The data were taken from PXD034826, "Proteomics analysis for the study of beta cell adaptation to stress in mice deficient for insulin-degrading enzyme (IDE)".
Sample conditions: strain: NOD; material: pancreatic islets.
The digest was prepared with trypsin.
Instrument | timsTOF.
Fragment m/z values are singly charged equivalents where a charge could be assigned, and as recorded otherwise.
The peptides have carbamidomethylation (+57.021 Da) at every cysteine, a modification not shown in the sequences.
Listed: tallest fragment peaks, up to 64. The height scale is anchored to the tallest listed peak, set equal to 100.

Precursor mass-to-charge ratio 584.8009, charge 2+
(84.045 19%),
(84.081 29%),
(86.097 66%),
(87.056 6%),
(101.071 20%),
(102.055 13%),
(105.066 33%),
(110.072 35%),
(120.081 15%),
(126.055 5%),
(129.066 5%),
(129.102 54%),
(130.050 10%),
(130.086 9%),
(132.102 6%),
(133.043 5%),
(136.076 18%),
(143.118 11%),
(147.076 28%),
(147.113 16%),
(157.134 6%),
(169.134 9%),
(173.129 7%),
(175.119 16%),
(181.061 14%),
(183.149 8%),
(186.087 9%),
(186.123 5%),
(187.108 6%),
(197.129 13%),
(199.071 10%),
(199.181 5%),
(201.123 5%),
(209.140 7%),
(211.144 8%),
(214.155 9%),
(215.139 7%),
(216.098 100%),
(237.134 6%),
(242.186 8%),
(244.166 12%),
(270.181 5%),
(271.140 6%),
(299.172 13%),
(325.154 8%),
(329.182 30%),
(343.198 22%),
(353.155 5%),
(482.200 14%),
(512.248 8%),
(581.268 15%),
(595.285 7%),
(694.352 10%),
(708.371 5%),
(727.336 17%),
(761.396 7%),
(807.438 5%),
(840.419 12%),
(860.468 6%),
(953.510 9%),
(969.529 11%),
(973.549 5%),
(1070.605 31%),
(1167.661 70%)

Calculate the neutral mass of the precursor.
1167.587 Da, i.e. (m/z − 1.00728) × 2.

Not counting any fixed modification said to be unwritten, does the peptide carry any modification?
No, none.

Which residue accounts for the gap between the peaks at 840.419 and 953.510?
With a residue mass of 113.084, leucine or isoleucine (L/I) matches the gap of 113.091.

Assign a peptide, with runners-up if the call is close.
SQLLGSAHEVQ
Reliability: very high

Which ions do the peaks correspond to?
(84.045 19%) E-H2O immonium,
(84.081 29%) none,
(86.097 66%) L/I immonium,
(87.056 6%) none,
(101.071 20%) Q immonium,
(102.055 13%) E immonium,
(105.066 33%) none,
(110.072 35%) H immonium,
(120.081 15%) none,
(126.055 5%) none,
(129.066 5%) y1-H2O,
(129.102 54%) none,
(130.050 10%) y1-NH3,
(130.086 9%) none,
(132.102 6%) none,
(133.043 5%) none,
(136.076 18%) none,
(143.118 11%) none,
(147.076 28%) y1,
(147.113 16%) none,
(157.134 6%) none,
(169.134 9%) none,
(173.129 7%) none,
(175.119 16%) none,
(181.061 14%) none,
(183.149 8%) none,
(186.087 9%) none,
(186.123 5%) none,
(187.108 6%) none,
(197.129 13%) none,
(199.071 10%) b2-NH3,
(199.181 5%) none,
(201.123 5%) none,
(209.140 7%) none,
(211.144 8%) none,
(214.155 9%) none,
(215.139 7%) none,
(216.098 100%) b2,
(237.134 6%) none,
(242.186 8%) none,
(244.166 12%) none,
(270.181 5%) none,
(271.140 6%) none,
(299.172 13%) none,
(325.154 8%) none,
(329.182 30%) b3,
(343.198 22%) none,
(353.155 5%) int(GSAH),
(482.200 14%) none,
(512.248 8%) y4,
(581.268 15%) none,
(595.285 7%) none,
(694.352 10%) none,
(708.371 5%) none,
(727.336 17%) y7,
(761.396 7%) none,
(807.438 5%) none,
(840.419 12%) y8,
(860.468 6%) none,
(953.510 9%) y9,
(969.529 11%) none,
(973.549 5%) none,
(1070.605 31%) none,
(1167.661 70%) none

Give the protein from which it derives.
Spectrin alpha chain, non-erythrocytic 1 (Sptan1, P16546), residues 1226 to 1236.

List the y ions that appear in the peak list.
y1, y4, y7, y8 and y9.